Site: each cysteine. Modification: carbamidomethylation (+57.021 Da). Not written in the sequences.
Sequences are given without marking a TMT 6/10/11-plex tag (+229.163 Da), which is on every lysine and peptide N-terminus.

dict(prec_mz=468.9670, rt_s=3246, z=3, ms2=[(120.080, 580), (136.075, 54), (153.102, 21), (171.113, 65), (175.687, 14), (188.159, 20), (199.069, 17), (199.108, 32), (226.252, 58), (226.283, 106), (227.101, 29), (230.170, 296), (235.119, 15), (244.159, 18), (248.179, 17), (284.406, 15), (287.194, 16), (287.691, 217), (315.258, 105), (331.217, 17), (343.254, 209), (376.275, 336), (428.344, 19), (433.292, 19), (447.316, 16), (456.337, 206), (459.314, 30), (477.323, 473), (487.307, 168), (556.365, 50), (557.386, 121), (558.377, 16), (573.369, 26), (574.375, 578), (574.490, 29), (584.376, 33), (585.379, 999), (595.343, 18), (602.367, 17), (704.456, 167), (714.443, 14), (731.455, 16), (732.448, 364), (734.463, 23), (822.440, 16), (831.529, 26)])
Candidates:
#1 IIEFVPTK 0.99
Matched intensity: 85%
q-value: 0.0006
Protein: Acetyl-CoA carboxylase 1 (ACACA, Q13085)
Residues: 1922-1929
Fragment ions: {"585.38": "b3", "120.08": "immonium F", "574.38": "y3", "477.32": "y2", "732.45": "b4", "376.28": "y1", "230.17": "tag ion", "287.69": "y3 2+", "343.25": "b1", "456.34": "b2", "704.46": "a4", "557.39": "a3", "315.26": "a1", "171.11": "internal PT-CO", "556.37": "y3-H2O", "199.11": "internal PT", "459.31": "y2-H2O", "428.34": "a2", "714.44": "b4-H2O"}

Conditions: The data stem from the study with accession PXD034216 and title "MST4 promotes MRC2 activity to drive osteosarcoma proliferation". Derived from Homo sapiens. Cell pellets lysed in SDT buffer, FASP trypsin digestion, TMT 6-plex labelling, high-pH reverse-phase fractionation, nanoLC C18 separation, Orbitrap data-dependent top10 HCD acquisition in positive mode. Enzyme used for proteolysis: trypsin. The instrument in this experiment was Orbitrap Fusion; ions were fragmented by HCD.